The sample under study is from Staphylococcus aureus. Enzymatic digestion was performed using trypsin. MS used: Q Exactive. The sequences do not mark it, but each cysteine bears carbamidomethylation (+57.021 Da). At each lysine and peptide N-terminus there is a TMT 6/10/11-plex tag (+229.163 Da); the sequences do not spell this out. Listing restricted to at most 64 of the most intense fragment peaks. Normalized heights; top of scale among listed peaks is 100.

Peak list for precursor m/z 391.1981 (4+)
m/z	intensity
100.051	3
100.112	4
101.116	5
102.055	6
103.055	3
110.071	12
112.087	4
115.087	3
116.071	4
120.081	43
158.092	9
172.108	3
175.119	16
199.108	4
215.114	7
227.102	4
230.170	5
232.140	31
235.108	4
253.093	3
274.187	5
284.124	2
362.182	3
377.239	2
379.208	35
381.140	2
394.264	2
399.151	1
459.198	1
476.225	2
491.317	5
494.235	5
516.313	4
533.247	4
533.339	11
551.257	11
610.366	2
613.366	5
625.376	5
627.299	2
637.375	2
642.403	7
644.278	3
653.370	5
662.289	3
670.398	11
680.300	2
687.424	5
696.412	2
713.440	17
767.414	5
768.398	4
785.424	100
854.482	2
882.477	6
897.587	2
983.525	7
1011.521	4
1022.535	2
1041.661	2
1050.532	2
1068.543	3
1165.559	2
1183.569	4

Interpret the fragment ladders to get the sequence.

Precursor neutral mass is 1560.763 Da (m/z 391.1981, charge state 4+).

We read the y series from the C-terminus, starting from water plus a proton (19.018):
y1 175.119: +156.101 = R
y2 232.140: +57.021 = G
y3 379.208: +147.068 = F
y4 494.235: +115.027 = D
y5 551.257: +57.022 = G
y6 680.300: +129.043 = E
End of the y ladder to MH+: 881.47 = an unread stretch

Starting from a proton (1.007), the b series reads from the N-terminus:
b1 377.239: +376.232 = F with the terminal +229.16
b2 533.339: +156.100 = R
b3 670.398: +137.059 = H
b4 785.424: +115.026 = D
b5 882.477: +97.053 = P
b6 1011.521: +129.044 = E
b7 1068.543: +57.022 = G
b8 1183.569: +115.026 = D
From: last b ion; to: whole peptide (MH+ - H2O); difference: 360.19 = an unread stretch

Sequence matched: FRHDPEGDFGR (theoretical mass 1560.764 Da).

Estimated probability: 99%
Peak identities: {"175.12": "y1", "232.14": "y2", "379.21": "y3", "494.24": "y4", "551.26": "y5", "680.30": "y6", "377.24": "b1", "533.34": "b2", "670.40": "b3", "785.42": "b4", "882.48": "b5", "1011.52": "b6", "1068.54": "b7", "1183.57": "b8", "158.09": "y1-NH3", "215.11": "y2-NH3", "362.18": "y3-NH3", "476.23": "y4-H2O", "533.25": "y5-H2O", "662.29": "y6-H2O", "516.31": "b2-NH3", "653.37": "b3-NH3", "767.41": "b4-H2O", "768.40": "b4-NH3", "1050.53": "b7-H2O", "1165.56": "b8-H2O", "642.40": "a3", "854.48": "a5", "983.53": "a6", "199.11": "PE-CO internal", "227.10": "PE internal", "253.09": "HD internal", "284.12": "PEG internal", "399.15": "DPEG internal", "102.06": "immonium E", "110.07": "immonium H", "112.09": "immonium R-NH3", "120.08": "immonium F", "230.17": "whole tag"}